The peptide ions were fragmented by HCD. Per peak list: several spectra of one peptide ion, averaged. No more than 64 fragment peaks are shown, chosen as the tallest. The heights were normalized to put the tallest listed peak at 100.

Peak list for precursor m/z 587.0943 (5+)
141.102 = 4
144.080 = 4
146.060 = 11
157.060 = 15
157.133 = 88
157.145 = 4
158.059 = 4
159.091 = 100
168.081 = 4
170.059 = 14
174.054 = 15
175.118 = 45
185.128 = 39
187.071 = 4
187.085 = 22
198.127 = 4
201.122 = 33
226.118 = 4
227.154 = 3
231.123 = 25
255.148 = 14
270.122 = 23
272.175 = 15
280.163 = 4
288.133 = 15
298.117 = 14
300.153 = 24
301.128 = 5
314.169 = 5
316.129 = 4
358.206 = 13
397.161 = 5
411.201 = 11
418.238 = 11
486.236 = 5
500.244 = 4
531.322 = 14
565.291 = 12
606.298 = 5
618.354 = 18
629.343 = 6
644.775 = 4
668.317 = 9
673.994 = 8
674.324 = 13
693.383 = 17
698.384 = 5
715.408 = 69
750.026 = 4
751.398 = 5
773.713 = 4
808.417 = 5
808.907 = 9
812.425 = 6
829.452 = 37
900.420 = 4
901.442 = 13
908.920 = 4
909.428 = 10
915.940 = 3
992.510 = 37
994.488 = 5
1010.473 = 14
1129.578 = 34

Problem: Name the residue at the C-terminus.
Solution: It is arginine (R).

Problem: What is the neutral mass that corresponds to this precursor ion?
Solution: 2930.435 Da, which is the difference m/z − 1.00728 multiplied by 5.

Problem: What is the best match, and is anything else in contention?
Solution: ALEWLADIW[Oxidation]W[Oxidation]DDKKHYNPSLKDR
Confidence: highly likely

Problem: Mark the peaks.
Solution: 175.118 y1; 418.238 y3; 531.322 y4; 618.354 y5; 715.408 y6; 358.206 y6(2+); 829.452 y7; 992.510 y8; 1129.578 y9; 565.291 y9(2+); 629.343 y10(2+); 693.383 y11(2+); 808.417 y13(2+); 1010.473 y15(2+); 673.994 y15(3+); 750.026 y17(3+); 773.713 y18(3+); 185.128 b2; 314.169 b3; 500.244 b4; 698.384 y6-NH3; 812.425 y7-NH3; 157.133 a2; 187.071 int AD; 201.122 int SL; 288.133 int EW-CO; 298.117 int EW-H2O; 300.153 int LAD; 301.128 int HY; 316.129 int EW; 486.236 int WLAD; 159.091 imm(W); 674.324 y15(3+) isotope; 808.907 y13(2+) isotope

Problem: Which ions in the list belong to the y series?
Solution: y1, y3, y4, y5, y6, y7, y8, y9, y10, y11, y13, y15, y17 and y18.

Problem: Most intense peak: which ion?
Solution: That's imm(W) at m/z 159.091, in other words the immonium ion of tryptophan.

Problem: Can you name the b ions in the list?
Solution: b2, b3 and b4.